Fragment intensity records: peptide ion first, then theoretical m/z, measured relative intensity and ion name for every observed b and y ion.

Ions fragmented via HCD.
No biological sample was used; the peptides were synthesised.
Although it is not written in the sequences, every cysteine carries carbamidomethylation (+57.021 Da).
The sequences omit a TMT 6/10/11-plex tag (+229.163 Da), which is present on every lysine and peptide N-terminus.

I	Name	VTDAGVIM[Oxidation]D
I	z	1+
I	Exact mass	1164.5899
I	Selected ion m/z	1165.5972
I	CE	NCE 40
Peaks
1) 281.080;30 y2
2) 329.239;410 b1
3) 430.286;140 b2
4) 545.313;1000 b3
5) 616.350;280 b4
6) 673.372;800 b5
7) 772.440;190 b6
END

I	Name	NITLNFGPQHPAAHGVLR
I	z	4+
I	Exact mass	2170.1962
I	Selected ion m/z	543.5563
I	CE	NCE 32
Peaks
1) 175.119;100 y1
2) 288.203;30 y2
3) 291.180;70 y5²⁺
4) 326.698;20 y6²⁺
5) 344.213;200 b1
6) 362.217;20 y7²⁺
7) 387.271;10 y3
8) 394.888;190 y11³⁺
9) 410.743;250 y8²⁺
10) 413.895;160 y12³⁺
11) 444.293;220 y4
12) 457.297;520 b2
13) 462.918;90 y13³⁺
14) 479.272;320 y9²⁺
15) 558.345;850 b3
16) 581.352;110 y5
17) 591.828;500 y11²⁺
18) 620.339;820 y12²⁺
19) 652.389;90 y6
20) 671.429;450 b4
21) 693.873;520 y13²⁺
22) 723.426;90 y7
23) 750.895;340 y14²⁺
24) 760.415;20 b12²⁺
25) 785.472;610 b5
26) 795.933;20 b13²⁺
27) 807.437;100 y15²⁺
28) 820.479;1000 y8
29) 932.540;50 b6
30) 957.538;190 y9
31) 989.562;40 b7
32) 1085.596;20 y10
33) 1239.671;20 y12
END

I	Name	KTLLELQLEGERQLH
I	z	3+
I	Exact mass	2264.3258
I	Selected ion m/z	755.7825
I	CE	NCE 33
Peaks
1) 156.077;650 y1
2) 269.161;70 y2
3) 294.218;50 b1²⁺
4) 344.742;80 b2²⁺
5) 370.196;20 y6²⁺
6) 397.219;20 y3
7) 401.284;370 b3²⁺
8) 434.717;20 y7²⁺
9) 457.826;330 b4²⁺
10) 491.259;50 y8²⁺
11) 522.347;1000 b5²⁺
12) 553.320;70 y4
13) 555.289;30 y9²⁺
14) 578.889;500 b6²⁺
15) 611.831;60 y10²⁺
16) 642.918;790 b7²⁺
17) 676.352;20 y11²⁺
18) 682.363;40 y5
19) 688.476;30 b2
20) 699.460;180 b8²⁺
21) 739.385;280 y6
22) 763.982;200 b9²⁺
23) 792.492;40 b10²⁺
24) 801.560;40 b3
25) 857.014;60 b11²⁺
26) 868.427;270 y7
27) 914.644;30 b4
28) 935.064;70 b12²⁺
29) 981.511;250 y8
30) 999.093;120 b13²⁺
31) 1043.687;110 b5
32) 1055.635;350 b14²⁺
33) 1109.570;160 y9
34) 1156.771;60 b6
35) 1222.654;100 y10
36) 1284.829;30 b7
37) 1351.696;60 y11
38) 1464.781;40 y12
END

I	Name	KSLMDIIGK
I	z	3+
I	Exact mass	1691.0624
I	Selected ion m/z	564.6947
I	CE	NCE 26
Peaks
1) 394.276;100 b3²⁺
2) 433.297;300 y2
3) 459.796;133 b4²⁺
4) 517.309;1000 b5²⁺
5) 546.381;267 y3
6) 573.852;500 b6²⁺
7) 630.393;367 b7²⁺
8) 658.904;33 b8²⁺
9) 659.465;300 y4
10) 774.492;67 y5
11) 905.533;33 y6
END

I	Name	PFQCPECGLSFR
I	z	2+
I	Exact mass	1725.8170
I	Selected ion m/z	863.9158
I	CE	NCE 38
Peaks
1) 175.119;1000 y1
2) 322.187;190 y2
3) 327.223;60 b1
4) 409.219;150 y3
5) 474.291;630 b2
6) 522.303;60 y4
7) 579.325;170 y5
8) 602.350;670 b3
9) 739.356;420 y6
10) 762.381;610 b4
11) 965.451;380 y8
12) 988.476;140 b6
13) 1125.482;140 y9
14) 1205.528;80 b8
15) 1253.540;80 y10
16) 1400.609;60 y11
END

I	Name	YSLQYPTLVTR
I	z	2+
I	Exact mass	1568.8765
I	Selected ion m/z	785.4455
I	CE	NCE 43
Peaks
1) 175.119;540 y1
2) 276.167;90 y2
3) 393.234;410 b1
4) 480.266;520 b2
5) 593.350;300 b3
6) 686.420;320 y6
7) 721.408;1000 b4
8) 849.483;190 y7
9) 884.472;470 b5
10) 977.541;110 y8
11) 1082.572;120 b7
12) 1090.625;120 y9
13) 1177.658;290 y10
END

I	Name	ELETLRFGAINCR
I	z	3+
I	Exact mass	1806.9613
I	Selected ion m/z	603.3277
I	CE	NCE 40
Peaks
1) 175.119;1000 y1
2) 335.150;80 y2
3) 359.213;390 b1
4) 449.193;190 y3
5) 472.297;400 b2
6) 486.290;170 b6²⁺
7) 497.256;70 y8²⁺
8) 553.798;120 y9²⁺
9) 562.277;150 y4
10) 588.335;120 b8²⁺
11) 601.339;720 b3
12) 623.853;570 b9²⁺
13) 633.314;150 y5
14) 668.843;70 y11²⁺
15) 680.395;260 b10²⁺
16) 690.335;630 y6
17) 702.387;660 b4
18) 725.385;330 y12²⁺
19) 737.417;320 b11²⁺
20) 815.471;140 b5
21) 817.432;170 b12²⁺
22) 837.404;770 y7
23) 1246.699;60 b9
END

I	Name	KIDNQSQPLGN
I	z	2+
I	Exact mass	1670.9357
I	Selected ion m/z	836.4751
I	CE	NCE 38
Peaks
1) 133.061;70 y1
2) 190.082;60 y2
3) 303.166;140 y3
4) 400.219;600 y4
5) 529.324;480 b5²⁺
6) 572.840;690 b6²⁺
7) 587.428;400 b1
8) 636.869;1000 b7²⁺
9) 685.396;70 b8²⁺
10) 700.512;110 b2
11) 741.938;50 b9²⁺
12) 815.539;430 b3
13) 929.582;180 b4
14) 1057.641;200 b5
15) 1144.673;210 b6
16) 1272.731;210 b7
END

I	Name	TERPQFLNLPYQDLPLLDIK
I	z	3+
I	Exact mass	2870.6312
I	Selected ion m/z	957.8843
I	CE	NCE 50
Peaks
1) 308.684;52 b3²⁺
2) 331.218;247 b1
3) 357.211;41 b4²⁺
4) 376.276;866 y1
5) 421.240;155 b5²⁺
6) 460.260;443 b2
7) 489.360;1000 y2
8) 494.774;186 b6²⁺
9) 551.316;247 b7²⁺
10) 604.387;320 y3
11) 608.338;711 b8²⁺
12) 616.362;196 b3
13) 664.880;52 b9²⁺
14) 713.414;196 b4
15) 717.471;217 y4
16) 830.555;72 y5
17) 841.473;124 b5
18) 927.608;82 y6
19) 988.541;113 b6
20) 1101.625;103 b7
21) 1128.646;41 y17²⁺
22) 1215.668;361 b8
23) 1328.752;21 b9
24) 1831.954;10 b13
END

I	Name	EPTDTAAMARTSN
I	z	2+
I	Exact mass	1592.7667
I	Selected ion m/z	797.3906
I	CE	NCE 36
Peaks
1) 133.061;50 y1
2) 220.093;30 y2
3) 321.140;20 y3
4) 359.213;1000 b1
5) 456.266;30 b2
6) 477.242;20 y4
7) 548.279;30 y5
8) 618.288;20 y12²⁺
9) 637.324;130 b10²⁺
10) 672.340;350 b4
11) 679.319;30 y6
12) 687.848;20 b11²⁺
13) 731.364;70 b12²⁺
14) 750.356;40 y7
15) 773.388;50 b5
16) 821.393;50 y8
17) 844.425;80 b6
18) 915.462;150 b7
19) 922.441;250 y9
20) 1037.468;30 y10
21) 1046.503;40 b8
22) 1117.540;20 b9
23) 1138.516;30 y11
24) 1235.568;290 y12
END